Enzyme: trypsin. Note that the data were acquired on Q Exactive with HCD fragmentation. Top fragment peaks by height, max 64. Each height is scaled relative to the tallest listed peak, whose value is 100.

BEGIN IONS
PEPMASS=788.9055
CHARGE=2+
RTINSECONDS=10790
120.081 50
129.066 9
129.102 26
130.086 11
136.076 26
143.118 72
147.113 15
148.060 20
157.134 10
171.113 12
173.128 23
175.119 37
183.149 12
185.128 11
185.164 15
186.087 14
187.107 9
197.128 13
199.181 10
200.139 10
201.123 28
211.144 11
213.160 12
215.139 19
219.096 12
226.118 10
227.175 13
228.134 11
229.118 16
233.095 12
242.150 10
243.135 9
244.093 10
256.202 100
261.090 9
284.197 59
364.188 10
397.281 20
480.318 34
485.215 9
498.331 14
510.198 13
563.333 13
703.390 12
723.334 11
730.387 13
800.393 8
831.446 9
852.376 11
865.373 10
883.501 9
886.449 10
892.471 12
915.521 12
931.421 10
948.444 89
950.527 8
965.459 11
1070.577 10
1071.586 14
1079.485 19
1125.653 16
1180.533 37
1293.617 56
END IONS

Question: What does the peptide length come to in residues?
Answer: Length: 13 residues.

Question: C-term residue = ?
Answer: Arginine, i.e. R.

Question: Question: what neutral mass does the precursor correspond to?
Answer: (m/z − 1.00728) × 2 = 1575.796 Da.

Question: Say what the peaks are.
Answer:
143.118 → a1
171.113 → b1
173.128 → int SI-28
175.119 → y1
197.128 → int LT-18
199.181 → int IL-28
201.123 → int SI
215.139 → int LT
227.175 → int IL
233.095 → int TM
243.135 → int IE
256.202 → a2
284.197 → b2
397.281 → b3
480.318 → b4-18
498.331 → b4
931.421 → y8-17
948.444 → y8
1079.485 → y9
1180.533 → y10
1293.617 → y11

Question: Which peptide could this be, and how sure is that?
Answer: [+57.0215]-LILTMPESMSIER
Confidence: 85%
Also possible: nothing close

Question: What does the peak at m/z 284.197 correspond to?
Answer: m/z 284.197 is identified as b2, representing the first 2 residues (LI), charge 1+.